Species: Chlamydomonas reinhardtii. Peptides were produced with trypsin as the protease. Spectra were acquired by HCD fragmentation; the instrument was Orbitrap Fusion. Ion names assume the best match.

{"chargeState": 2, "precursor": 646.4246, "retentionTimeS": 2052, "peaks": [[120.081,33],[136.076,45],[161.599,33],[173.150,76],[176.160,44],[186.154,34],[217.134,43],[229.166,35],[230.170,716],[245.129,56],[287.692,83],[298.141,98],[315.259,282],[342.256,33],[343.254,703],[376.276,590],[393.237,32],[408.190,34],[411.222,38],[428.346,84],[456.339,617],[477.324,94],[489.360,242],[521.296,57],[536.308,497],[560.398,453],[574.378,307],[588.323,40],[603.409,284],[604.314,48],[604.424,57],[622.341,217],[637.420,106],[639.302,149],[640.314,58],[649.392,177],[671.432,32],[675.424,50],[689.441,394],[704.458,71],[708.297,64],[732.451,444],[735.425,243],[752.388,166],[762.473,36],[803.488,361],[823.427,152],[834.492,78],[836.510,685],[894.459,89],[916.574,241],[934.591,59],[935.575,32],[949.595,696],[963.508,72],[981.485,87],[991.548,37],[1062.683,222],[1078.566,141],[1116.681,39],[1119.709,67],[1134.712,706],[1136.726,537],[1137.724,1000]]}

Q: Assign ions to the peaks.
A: 120.081 is imm. F, 230.170 is whole tag, 315.259 is a1, 343.254 is b1, 376.276 is y1, 428.346 is a2, 456.339 is b2, 489.360 is y2, 560.398 is y3, 603.409 is b3, 637.420 is prec-H2O++, 671.432 is y4-H2O, 689.441 is y4, 704.458 is a4, 732.451 is b4, 803.488 is b5, 836.510 is y5, 916.574 is b6, 949.595 is y6

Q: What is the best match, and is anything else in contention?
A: [TMT6plex]-LLFEALK[TMT6plex]
Reliability: confident, 99%

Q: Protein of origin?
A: Sedoheptulose-1,7-bisphosphatase, chloroplastic (CSBP, P46284), residues 138 to 144 (shared; other genes: 2).

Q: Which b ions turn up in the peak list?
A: b1, b2, b3, b4, b5 and b6.